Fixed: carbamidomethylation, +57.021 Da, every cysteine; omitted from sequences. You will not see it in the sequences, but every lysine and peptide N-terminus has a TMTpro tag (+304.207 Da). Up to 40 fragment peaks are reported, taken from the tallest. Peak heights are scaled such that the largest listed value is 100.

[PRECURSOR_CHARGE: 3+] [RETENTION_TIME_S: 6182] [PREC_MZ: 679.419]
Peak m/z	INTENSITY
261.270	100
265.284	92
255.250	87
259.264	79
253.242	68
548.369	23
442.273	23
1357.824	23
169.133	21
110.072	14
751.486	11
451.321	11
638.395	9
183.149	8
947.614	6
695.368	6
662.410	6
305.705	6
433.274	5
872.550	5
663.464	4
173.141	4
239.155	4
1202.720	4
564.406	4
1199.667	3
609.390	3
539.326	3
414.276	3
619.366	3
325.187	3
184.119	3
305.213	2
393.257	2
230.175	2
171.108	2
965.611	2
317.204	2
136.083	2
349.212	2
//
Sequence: HIT[Dehydrated]LDKTWK
Reliability: 0.20
Alternative assignments: HITLDKT[Dehydrated]WK, 0.10; HITLD[Dehydrated]KTWK, 0.05; something else, 0.65
Labelled peaks under the best match: {"b1": 442.27, "Imm-H": 110.07, "b4": 751.49, "y1": 451.32, "b3": 638.40, "a1": 414.28, "intact tag": 305.21}

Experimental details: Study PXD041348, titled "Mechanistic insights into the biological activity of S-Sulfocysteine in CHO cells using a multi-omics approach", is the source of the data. Organism: Cricetulus griseus. Sample details: run type: fraction series; strain: CHO-K1 GS; material: cells; extract: tryptic peptides, high pH reversed-phase fraction; fraction: fraction 3. Protease for the digest: trypsin. Mass spectrometer used: timsTOF Pro.